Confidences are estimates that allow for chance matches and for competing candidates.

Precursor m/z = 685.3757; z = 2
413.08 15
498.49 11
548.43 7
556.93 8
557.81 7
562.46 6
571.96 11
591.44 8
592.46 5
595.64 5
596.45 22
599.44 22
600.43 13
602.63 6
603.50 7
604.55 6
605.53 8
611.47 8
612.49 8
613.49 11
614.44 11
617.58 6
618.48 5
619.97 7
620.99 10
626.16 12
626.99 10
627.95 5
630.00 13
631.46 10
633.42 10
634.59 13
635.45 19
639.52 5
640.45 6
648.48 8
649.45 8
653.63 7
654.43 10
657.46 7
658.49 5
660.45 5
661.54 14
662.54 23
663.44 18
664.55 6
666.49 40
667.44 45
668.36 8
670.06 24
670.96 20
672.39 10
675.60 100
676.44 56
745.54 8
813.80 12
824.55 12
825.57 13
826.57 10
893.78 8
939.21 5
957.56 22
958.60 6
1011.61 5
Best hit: none found
Measured neutral mass: 1368.737 Da

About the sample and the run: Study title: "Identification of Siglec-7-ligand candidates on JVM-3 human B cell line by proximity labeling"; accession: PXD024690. The biological material was derived from Homo sapiens. Proximity labeling was used to identify Siglec-7 counterreceptor proteins on the chronic lymphocytic leukemia B cell line JVM-3. Cells were labeled with peroxidase-complexed wild-type Siglec-7-Fc or the binding-deficient Siglec-7(R124A)-Fc control, and biotinylated proteins were captured and identified by LC-MS/MS. Siglec-7-Fc/anti-FLAG-HRP proximity biotin-tyramide labeling of JVM-3 cells; streptavidin pull-down, short SDS-PAGE, in-gel trypsin digestion; LC-MS/MS on Orbitrap Elite. The sample was digested using trypsin. Mass spectrometer LTQ Orbitrap Elite, fragmentation CID. Fragment m/z values are accurate only to about 0.5.